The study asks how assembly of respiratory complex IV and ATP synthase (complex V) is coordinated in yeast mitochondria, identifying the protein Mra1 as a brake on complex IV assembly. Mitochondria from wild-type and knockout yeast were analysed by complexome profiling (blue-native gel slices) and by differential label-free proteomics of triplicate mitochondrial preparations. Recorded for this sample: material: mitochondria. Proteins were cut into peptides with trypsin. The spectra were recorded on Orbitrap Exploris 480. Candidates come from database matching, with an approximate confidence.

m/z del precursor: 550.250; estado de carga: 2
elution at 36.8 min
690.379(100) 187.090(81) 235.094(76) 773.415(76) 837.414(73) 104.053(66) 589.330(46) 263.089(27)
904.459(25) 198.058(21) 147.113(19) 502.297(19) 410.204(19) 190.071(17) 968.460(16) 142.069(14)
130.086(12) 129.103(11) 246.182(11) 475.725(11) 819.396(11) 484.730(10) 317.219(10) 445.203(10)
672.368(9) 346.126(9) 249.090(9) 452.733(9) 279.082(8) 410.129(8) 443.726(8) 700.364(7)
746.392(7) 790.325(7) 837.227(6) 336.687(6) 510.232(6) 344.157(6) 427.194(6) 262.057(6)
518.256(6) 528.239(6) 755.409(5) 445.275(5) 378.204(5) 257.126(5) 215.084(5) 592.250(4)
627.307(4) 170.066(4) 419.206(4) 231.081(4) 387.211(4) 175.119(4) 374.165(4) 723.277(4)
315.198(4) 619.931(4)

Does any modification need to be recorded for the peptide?
Yes, the peptide carries oxidation on M3.

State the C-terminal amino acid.
It is lysine (K).

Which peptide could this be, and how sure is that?
* MMM(ox)TSGQAVK (very high)

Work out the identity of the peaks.
690.379 y7 | 235.094 a2 | 773.415 y8-CH4SO | 837.414 y8 | 104.053 imm(M) | 589.330 y6 | 263.089 b2 | 904.459 y9-CH4SO | 147.113 y1 | 502.297 y5 | 410.204 y8-H2O++ | 968.460 y9 | 130.086 y1-NH3 | 129.103 y1-H2O | 246.182 y2 | 475.725 y9-H2O++ | 819.396 y8-H2O | 484.730 y9++ | 317.219 y3 | 672.368 y7-H2O | 346.126 b3-CH4SO | 249.090 internal M(ox)T | 452.733 y9-CH4SO++ | 279.082 internal MM(ox) | 410.129 b3 | 790.325 b8-CH4SO | 336.687 y7-H2O++ | 344.157 internal SGQA | 518.256 p-CH4SO++ | 445.275 y4 | 257.126 internal GQA | 419.206 y8++ | 231.081 internal M(ox)T-H2O | 387.211 y8-CH4SO++ | 374.165 internal TSGQ